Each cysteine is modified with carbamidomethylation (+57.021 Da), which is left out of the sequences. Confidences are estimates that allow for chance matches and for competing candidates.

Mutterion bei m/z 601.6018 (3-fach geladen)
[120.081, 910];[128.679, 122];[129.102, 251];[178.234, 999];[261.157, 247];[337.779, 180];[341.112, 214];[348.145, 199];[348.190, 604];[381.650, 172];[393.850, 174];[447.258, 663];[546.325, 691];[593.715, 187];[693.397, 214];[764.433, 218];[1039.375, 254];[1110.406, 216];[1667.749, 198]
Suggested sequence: KFMEYSSSSSYASSNK
Reliability: about even
Fragment matches: 120.081 Imm-F, 129.102 y(1)-18, 261.157 y(2), 348.190 y(3)

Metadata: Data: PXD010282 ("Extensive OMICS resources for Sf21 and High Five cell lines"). Species in the dataset: Spodoptera frugiperda and Trichoplusia ni. Recorded for this sample: strain: High Five; material: cells; extract: tryptic peptides, high pH reversed-phase prefractionated; method: MaxQuant Andromeda peak list, HCD FTMS. Digested with trypsin. Where isotope peaks gave a fragment's charge, it was converted to its singly charged m/z.